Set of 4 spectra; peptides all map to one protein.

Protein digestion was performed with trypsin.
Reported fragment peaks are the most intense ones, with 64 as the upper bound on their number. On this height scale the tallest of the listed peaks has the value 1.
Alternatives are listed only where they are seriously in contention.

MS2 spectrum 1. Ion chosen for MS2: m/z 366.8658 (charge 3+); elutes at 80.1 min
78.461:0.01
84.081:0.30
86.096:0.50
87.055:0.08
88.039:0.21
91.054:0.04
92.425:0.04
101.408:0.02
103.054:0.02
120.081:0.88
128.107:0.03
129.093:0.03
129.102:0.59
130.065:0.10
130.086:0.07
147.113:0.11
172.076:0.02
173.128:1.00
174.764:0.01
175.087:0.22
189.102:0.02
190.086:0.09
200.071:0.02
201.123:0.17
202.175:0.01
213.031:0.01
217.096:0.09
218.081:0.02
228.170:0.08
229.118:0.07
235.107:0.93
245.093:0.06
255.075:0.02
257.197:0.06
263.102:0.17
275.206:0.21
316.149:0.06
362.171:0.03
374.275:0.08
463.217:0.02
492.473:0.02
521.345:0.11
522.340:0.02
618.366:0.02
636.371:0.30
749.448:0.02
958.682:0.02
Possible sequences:
1) DFSLDFVKK: almost certain, 99%
Assignments:
| m/z | ion |
|---|---|
| 147.113 | y1 |
| 275.206 | y2 |
| 374.275 | y3 |
| 521.345 | y4 |
| 636.371 | y5 |
| 749.448 | y6 |
| 263.102 | b2 |
| 463.217 | b4 |
| 129.102 | y1-H2O |
| 130.086 | y1-NH3 |
| 257.197 | y2-H2O |
| 618.366 | y5-H2O |
| 245.093 | b2-H2O |
| 88.039 | a1 |
| 235.107 | a2 |
| 173.128 | internal SL-CO |
| 201.123 | internal SL |
| 228.170 | internal VK |
| 229.118 | internal LD |
| 316.149 | internal SLD |
| 362.171 | internal DFV |
| 84.081 | K-NH3 immonium |
| 86.096 | L/I immonium |
| 120.081 | F immonium |

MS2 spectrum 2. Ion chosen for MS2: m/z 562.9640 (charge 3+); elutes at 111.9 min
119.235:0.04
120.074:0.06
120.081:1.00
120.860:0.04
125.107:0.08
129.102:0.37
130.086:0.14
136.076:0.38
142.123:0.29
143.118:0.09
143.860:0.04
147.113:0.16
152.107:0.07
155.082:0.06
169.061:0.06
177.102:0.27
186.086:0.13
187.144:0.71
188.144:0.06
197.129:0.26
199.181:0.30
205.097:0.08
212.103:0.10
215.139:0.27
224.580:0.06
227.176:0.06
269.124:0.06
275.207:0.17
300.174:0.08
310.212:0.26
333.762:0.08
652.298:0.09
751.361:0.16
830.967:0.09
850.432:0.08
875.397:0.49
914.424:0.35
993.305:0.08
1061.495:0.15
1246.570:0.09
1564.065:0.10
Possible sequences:
1) LTLLGQFYVM(ox)DDKK: almost certain, 99%
Assignments:
| m/z | ion |
|---|---|
| 147.113 | y1 |
| 275.207 | y2 |
| 652.298 | y5 |
| 751.361 | y6 |
| 914.424 | y7 |
| 1061.495 | y8 |
| 1246.570 | y10 |
| 215.139 | b2 |
| 129.102 | y1-H2O |
| 130.086 | y1-NH3 |
| 850.432 | y7-CH4SO |
| 197.129 | b2-H2O |
| 310.212 | b3-H2O |
| 187.144 | a2 |
| 186.086 | internal GQ |
| 199.181 | internal LL-CO |
| 227.176 | internal LL |
| 120.081 | F immonium |
| 136.076 | Y immonium |

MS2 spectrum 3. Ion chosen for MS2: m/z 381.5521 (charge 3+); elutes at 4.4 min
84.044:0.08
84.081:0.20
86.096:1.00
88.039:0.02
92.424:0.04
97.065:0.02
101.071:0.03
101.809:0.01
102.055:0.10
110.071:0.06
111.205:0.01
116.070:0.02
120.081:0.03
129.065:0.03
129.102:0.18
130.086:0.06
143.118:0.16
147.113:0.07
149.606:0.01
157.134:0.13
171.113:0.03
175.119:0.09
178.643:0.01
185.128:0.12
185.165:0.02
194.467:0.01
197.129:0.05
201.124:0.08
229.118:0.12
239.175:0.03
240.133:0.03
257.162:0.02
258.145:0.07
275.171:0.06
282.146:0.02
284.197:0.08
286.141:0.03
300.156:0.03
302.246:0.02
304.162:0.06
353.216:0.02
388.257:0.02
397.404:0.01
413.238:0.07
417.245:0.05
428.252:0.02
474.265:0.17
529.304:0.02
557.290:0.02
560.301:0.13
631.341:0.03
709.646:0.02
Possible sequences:
1) ALVEVAGDLQK: almost certain, 99%
Assignments:
| m/z | ion |
|---|---|
| 147.113 | y1 |
| 275.171 | y2 |
| 388.257 | y3 |
| 560.301 | y5 |
| 631.341 | y6 |
| 185.128 | b2 |
| 284.197 | b3 |
| 413.238 | b4 |
| 129.102 | y1-H2O |
| 130.086 | y1-NH3 |
| 257.162 | y2-H2O |
| 258.145 | y2-NH3 |
| 157.134 | a2 |
| 129.065 | internal AG |
| 143.118 | internal VA-CO |
| 171.113 | internal VA |
| 201.124 | internal VE-CO |
| 229.118 | internal VE |
| 282.146 | internal EVA-H2O |
| 286.141 | internal GDL |
| 300.156 | internal EVA |
| 84.044 | E-H2O immonium |
| 84.081 | K-NH3 immonium |
| 86.096 | L/I immonium |
| 88.039 | D immonium |
| 101.071 | Q immonium |
| 102.055 | E immonium |

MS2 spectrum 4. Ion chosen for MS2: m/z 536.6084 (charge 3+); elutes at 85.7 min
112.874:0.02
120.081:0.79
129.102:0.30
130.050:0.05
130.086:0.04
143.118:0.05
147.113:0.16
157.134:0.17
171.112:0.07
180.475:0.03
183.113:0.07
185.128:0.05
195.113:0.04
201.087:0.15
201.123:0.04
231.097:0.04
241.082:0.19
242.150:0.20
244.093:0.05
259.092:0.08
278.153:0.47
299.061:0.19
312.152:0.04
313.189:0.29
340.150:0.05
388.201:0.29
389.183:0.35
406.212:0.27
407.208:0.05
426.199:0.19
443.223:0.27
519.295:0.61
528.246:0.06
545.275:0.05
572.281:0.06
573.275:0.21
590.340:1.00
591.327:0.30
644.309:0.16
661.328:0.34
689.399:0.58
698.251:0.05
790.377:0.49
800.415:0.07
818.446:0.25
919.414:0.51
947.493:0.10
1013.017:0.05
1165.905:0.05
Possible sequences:
1) KAENFAEEVALQMK: almost certain, 99%
Assignments:
| m/z | ion |
|---|---|
| 147.113 | y1 |
| 278.153 | y2 |
| 406.212 | y3 |
| 519.295 | y4 |
| 590.340 | y5 |
| 689.399 | y6 |
| 818.446 | y7 |
| 947.493 | y8 |
| 443.223 | b4 |
| 661.328 | b6 |
| 790.377 | b7 |
| 919.414 | b8 |
| 129.102 | y1-H2O |
| 130.086 | y1-NH3 |
| 388.201 | y3-H2O |
| 389.183 | y3-NH3 |
| 183.113 | b2-NH3 |
| 312.152 | b3-NH3 |
| 426.199 | b4-NH3 |
| 572.281 | b5-H2O |
| 573.275 | b5-NH3 |
| 644.309 | b6-NH3 |
| 143.118 | internal VA-CO |
| 157.134 | internal AL-CO |
| 171.112 | internal VA |
| 185.128 | internal AL |
| 201.087 | internal AE |
| 231.097 | internal EE-CO |
| 241.082 | internal EE-H2O |
| 242.150 | internal LQ |
| 244.093 | internal EN |
| 259.092 | internal EE |
| 313.189 | internal ALQ |
| 120.081 | F immonium |

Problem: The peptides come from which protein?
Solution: Elongation factor Ts (tsf, P55975, Helicobacter pylori).

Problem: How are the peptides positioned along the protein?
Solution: ALVEVAGDLQK (26-36), DFSLDFVKK (204-212), LTLLGQFYVMDDKK (295-308), KAENFAEEVALQMK (342-355).

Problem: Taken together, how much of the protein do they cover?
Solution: Sequence coverage is 14% (48 of 355 residues).